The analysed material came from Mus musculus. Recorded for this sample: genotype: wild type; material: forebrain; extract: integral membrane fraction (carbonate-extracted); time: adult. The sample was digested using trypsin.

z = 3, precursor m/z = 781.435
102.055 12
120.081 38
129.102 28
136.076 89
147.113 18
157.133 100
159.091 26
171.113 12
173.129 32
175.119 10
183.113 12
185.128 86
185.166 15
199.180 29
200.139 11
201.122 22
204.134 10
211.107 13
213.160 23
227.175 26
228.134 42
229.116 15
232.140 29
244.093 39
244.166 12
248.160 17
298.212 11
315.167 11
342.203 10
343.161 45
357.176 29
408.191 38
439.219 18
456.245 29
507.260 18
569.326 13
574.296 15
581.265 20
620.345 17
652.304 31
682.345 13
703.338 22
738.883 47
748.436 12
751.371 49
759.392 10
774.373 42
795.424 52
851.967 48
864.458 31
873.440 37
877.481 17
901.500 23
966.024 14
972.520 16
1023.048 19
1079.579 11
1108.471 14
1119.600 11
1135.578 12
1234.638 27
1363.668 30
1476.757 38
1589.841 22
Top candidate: ALLNEVIILEDELEKLVC(cam)TK (very high)
PTMs: carbamidomethylation on C18; Theoretical neutral mass: 2341.2815 Da; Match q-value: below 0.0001; From protein: Vezatin (Vezt, Q3ZK22)
Fragment assignments: y1 (147.113), y2 (248.160), y3 (408.191), y4 (507.260), y5 (620.345), y6 (748.436), y7 (877.481), y9 (1119.600), y10 (1234.638), y11 (1363.668), y11²⁺ (682.345), y12 (1476.757), y12²⁺ (738.883), y13 (1589.841), y13²⁺ (795.424), y14²⁺ (851.967), y15²⁺ (901.500), y16²⁺ (966.024), y17²⁺ (1023.048), y18²⁺ (1079.579), b2 (185.128), b3 (298.212), y1-H2O (129.102), a2 (157.133), int. VI-CO (185.166), int. LL-CO (199.180), int. LN-CO (200.139), int. EV-CO (201.122), int. EV-H2O (211.107), int. VI (213.160), int. LL (227.175), int. LN (228.134), int. EV (229.116), int. NE (244.093), int. EVI (342.203), int. NEV (343.161), int. LNE (357.176), int. LNEV (456.245), imm E (102.055)